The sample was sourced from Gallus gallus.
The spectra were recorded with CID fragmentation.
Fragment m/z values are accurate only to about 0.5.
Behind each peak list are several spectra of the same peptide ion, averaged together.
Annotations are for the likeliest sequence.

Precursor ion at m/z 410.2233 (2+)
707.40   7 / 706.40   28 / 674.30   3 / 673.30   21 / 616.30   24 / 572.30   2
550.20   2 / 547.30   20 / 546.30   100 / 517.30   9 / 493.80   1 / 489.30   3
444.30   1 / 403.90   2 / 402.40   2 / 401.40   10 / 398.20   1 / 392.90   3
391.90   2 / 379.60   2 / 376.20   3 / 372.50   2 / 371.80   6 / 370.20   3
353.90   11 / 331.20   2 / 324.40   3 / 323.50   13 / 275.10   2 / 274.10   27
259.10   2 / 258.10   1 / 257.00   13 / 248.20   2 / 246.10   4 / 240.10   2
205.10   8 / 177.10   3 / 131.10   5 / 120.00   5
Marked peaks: y2 +TK = 248.20; y3 +Q = 376.20; y4 +L = 489.30; y5 +G = 546.30; y6 +C[Carbamidomethyl] = 706.40; y6^2 = 353.90; b2 +IC[Carbamidomethyl] = 274.10; b3 +G = 331.20; b5 +LQ = 572.30; b6 +T = 673.30; a2 = 246.10; precursor-18^2 = 401.40; y5 13C = 547.30; b6 13C = 674.30; y6 13C = 707.40
Shortlist:
* IC[Carbamidomethyl]GLQTK (confidence 99%)
Modifications: carbamidomethylation on C2
Chemical formula: C34H62N10O11S
Calculated monoisotopic mass: 818.4320 Da
Share of listed intensity explained: 67%
Source protein: Vitelline membrane outer layer protein 1 (VMO1, P41366)
Position in protein: 155-161